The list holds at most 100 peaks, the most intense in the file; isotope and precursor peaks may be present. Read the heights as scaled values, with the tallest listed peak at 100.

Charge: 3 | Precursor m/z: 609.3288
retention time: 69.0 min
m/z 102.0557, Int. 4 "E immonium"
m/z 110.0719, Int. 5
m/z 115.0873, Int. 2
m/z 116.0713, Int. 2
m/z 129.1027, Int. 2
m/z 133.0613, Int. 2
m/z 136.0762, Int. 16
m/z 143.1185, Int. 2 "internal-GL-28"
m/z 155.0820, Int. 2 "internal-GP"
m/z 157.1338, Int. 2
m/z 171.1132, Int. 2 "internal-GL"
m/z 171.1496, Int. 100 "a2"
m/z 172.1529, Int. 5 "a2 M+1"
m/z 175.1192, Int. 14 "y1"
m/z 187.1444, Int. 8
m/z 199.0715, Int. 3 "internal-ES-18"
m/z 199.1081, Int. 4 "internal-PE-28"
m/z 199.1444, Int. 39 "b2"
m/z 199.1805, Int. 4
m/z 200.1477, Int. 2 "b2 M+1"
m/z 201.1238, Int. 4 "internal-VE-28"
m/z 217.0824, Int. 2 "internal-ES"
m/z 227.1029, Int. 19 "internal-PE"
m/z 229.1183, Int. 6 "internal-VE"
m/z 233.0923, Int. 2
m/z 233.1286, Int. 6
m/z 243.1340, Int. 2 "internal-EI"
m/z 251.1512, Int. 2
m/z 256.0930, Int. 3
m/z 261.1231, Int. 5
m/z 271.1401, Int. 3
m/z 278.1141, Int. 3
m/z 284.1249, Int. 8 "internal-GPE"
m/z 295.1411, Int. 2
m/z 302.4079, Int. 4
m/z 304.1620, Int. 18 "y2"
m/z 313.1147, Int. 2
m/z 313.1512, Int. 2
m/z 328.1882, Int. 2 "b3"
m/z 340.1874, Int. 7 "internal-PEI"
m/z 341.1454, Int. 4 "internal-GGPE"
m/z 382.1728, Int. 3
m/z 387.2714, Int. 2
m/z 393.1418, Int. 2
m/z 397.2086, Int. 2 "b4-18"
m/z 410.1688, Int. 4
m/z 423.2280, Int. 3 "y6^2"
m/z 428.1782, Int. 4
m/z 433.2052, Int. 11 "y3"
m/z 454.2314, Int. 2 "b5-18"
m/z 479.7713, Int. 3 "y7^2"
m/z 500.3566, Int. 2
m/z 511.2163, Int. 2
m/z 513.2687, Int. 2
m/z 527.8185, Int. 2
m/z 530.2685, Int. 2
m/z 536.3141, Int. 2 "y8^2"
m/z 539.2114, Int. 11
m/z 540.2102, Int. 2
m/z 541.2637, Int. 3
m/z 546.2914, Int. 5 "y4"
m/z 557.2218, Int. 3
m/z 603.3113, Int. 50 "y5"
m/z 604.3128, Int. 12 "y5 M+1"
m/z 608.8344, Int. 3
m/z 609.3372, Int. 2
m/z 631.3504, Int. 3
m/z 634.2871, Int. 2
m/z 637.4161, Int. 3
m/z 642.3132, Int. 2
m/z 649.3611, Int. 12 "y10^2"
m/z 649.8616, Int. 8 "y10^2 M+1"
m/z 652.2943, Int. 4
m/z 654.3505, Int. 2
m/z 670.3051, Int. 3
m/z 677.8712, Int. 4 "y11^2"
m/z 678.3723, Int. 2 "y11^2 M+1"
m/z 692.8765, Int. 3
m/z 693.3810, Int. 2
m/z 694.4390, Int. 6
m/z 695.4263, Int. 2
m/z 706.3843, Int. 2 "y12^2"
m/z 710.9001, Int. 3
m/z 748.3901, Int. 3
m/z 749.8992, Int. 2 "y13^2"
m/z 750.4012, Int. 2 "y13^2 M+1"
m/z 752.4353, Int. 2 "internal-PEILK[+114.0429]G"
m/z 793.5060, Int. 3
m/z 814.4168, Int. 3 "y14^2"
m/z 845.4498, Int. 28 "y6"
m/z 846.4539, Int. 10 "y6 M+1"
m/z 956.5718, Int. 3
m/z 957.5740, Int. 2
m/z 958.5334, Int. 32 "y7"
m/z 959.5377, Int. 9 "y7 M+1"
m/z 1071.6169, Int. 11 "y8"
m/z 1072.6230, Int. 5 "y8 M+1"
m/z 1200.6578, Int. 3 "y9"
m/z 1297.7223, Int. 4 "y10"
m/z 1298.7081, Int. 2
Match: VVESGGPEILK[+114.0429]GLEER
Probability correct: 0.99
Competing matches: none found
Modifications: a diglycine remnant of ubiquitin on K11
Formula: C78H132N22O28
Theoretical neutral mass: 1824.9581 Da
Intensity explained: 74%
Bonds covered: 14 of 15
Protein's organism: Homo sapiens
Neutral mass: 1824.965 Da
Looks chimeric with: YPYVGILHVR/2 at m/z 608.85, with b2 261.1231, y5 637.4161, y6 694.4390, y7 793.5060, y8 956.5718

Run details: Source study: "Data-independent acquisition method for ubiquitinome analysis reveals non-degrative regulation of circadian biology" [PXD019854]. The specimen is from Homo sapiens. The study develops a data-independent acquisition workflow for antibody-enriched diGly (ubiquitin remnant) peptides and applies it to TNF signaling and the circadian ubiquitinome in human cell lines. Peptides were produced with trypsin as the protease. The instrument was Q Exactive, and the fragmentation method was HCD.